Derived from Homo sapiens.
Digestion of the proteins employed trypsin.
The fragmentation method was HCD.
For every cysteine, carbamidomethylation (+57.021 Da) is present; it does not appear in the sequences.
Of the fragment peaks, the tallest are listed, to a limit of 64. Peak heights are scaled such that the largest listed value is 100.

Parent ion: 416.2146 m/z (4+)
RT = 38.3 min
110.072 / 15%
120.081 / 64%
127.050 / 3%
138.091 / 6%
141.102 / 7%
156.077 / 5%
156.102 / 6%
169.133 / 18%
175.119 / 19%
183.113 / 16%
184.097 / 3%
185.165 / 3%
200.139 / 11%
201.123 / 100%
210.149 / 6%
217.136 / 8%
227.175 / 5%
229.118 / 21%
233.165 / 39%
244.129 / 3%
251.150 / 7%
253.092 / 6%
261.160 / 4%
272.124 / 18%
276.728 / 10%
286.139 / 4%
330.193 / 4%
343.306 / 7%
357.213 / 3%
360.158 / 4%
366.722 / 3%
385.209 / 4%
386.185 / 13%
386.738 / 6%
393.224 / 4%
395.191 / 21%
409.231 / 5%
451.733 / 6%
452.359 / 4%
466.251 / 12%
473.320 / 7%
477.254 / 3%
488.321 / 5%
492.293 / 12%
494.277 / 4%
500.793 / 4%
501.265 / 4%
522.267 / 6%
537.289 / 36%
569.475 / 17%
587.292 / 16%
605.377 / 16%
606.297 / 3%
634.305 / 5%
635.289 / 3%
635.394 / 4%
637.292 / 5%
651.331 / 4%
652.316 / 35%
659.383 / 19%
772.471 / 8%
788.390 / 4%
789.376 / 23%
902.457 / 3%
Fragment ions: 175.119 -> y1 +R | 409.231 -> y3 +PH | 466.251 -> y4 +G | 537.289 -> y5 +A | 652.316 -> y6 +N(+0.98) | 789.376 -> y7 +H | 395.191 -> y7^2 | 902.457 -> y8 +I | 451.733 -> y8^2 | 501.265 -> y9^2 +V | 587.292 -> y11^2 +GD | 229.118 -> b2 +DL | 635.289 -> y6-NH3 | 201.123 -> a2 | 233.165 -> internal LF-CO | 251.150 -> internal IH | 253.092 -> internal HN(+0.98) | 261.160 -> internal LF | 272.124 -> internal GDV | 286.139 -> internal IGD | 385.209 -> internal IGDV | 110.072 -> imm(H) | 120.081 -> imm(F)
Proposed peptide: DLFIGDVIHN(+0.98)AGPHR (99%)
Modified residues: deamidation on N10
Elemental formula: C74H112N22O22
Mass error: -1.7 ppm
Share of listed intensity explained: 62%
Observed mass: 1660.829 Da
Stretches of unproven order: D1-L2, F3-I4, G5-D6, P13-H14